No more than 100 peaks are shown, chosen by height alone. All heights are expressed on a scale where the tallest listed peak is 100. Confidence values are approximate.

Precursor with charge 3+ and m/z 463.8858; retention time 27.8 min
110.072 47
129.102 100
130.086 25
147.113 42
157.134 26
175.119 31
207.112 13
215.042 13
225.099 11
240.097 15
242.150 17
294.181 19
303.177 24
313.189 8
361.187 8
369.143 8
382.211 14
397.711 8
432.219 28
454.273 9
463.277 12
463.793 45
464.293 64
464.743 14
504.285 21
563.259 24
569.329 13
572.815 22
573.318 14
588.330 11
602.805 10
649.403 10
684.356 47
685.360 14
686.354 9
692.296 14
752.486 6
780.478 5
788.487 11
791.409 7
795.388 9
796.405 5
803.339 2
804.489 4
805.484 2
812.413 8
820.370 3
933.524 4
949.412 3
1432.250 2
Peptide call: ALQQEQEMEQR
Conf.: 99%
Modifications: none | Molecular formula: C55H92N18O22S | Share of listed intensity explained: 19% | Bonds covered: 8 of 10 | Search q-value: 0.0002 | From protein: Transcriptional repressor p66 alpha (Gatad2a, Q8CHY6) | Position in protein: 463-473 | Residues the ladder does not order: A1-Q3
Peaks accounted for:
y1 +R	175.119
y2 +Q	303.177
y3 +E	432.219
y4 +M	563.259
y5 +E	692.296
y6 +Q	820.370
y7 +E	949.412
b3 +ALQ	313.189
y6-NH3	803.339
a2	157.134

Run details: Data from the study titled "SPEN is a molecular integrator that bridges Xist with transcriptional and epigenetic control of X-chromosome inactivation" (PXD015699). Material from Mus musculus was analysed. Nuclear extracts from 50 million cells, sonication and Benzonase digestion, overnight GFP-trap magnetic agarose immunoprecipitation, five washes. The sample was digested using trypsin. Recorded with HCD fragmentation (instrument: Q Exactive HF-X).